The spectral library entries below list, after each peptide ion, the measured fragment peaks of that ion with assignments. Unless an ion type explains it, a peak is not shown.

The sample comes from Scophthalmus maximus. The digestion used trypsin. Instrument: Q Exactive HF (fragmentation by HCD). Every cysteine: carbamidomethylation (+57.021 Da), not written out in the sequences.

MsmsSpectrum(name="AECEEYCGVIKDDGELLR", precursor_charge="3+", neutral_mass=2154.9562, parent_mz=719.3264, mz_values=np.array([133.043, 136.076, 173.092, 175.119, 201.087, 259.093, 262.085, 272.070, 290.081, 294.182, 317.129, 324.101, 361.117, 401.111, 401.290, 419.126, 473.253, 529.796, 582.188, 587.353, 607.839, 652.633, 687.855, 702.379, 769.388, 817.406, 824.903, 833.910, 889.422, 889.930, 898.437, 945.501, 969.934, 978.445, 1033.966, 1042.969, 1058.584, 1214.682, 1374.717, 1537.771]), intensity_values=np.array([53, 9, 83, 11, 52, 4, 14, 11, 25, 5, 5, 4, 17, 4, 6, 20, 18, 10, 5, 19, 21, 33, 37, 17, 58, 30, 14, 68, 19, 23, 74, 30, 11, 100, 9, 4, 30, 18, 9, 4]), label=["immonium C(cam)", "immonium Y", "a2", "y1", "b2", "int(EE)", "int(EC-CO)", "int(EC-H2O)", "int(EC)", "y5++", "int(CGV)", "int(YC)", "b3", "int(ECE-H2O)", "y3", "int(ECE)", "y8++", "y9++", "int(CEEY)", "y5", "y11++", "y16+++", "y12++", "y6", "y13++", "y7", "y14-H2O++", "y14++", "y15-H2O++", "y15-H2O++ 13C", "y15++", "y8", "y16-NH3++", "y16++", "y17-H2O++", "y17++", "y9", "y11", "y12", "y13"])
Posterior probability: 99%